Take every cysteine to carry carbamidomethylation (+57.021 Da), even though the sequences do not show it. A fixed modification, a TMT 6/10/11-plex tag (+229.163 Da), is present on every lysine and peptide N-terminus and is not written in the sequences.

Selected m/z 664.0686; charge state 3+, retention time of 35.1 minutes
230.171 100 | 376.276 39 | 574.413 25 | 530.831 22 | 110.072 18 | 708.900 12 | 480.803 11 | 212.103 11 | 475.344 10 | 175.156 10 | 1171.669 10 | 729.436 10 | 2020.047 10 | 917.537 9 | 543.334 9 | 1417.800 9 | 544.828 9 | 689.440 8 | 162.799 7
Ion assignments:
intact tag: 230.171
y1: 376.276
y2: 475.344
b4++: 480.803
b5++: 544.828
y3: 574.413
y4: 689.440
b8++: 708.900
Peptide call: MKLEQVNDVVK - 99%
Calculated mass: 1989.1901 Da
Mass error: -3.1 ppm
Intensity explained: 63%
Protein match: Alcohol dehydrogenase 8b isoform X1 (adh8b, A0AC58H0Q9)
Protein positions: 350-360
Taxon: Danio rerio
Measured neutral mass: 1989.184 Da

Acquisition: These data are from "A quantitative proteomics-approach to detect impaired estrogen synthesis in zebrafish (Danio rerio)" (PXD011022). The sample was obtained from Danio rerio. Recorded for this sample: material: liver; time: 21 days exposure. The peptides come from proteins digested with trypsin. What were the spectra measured on? Q Exactive.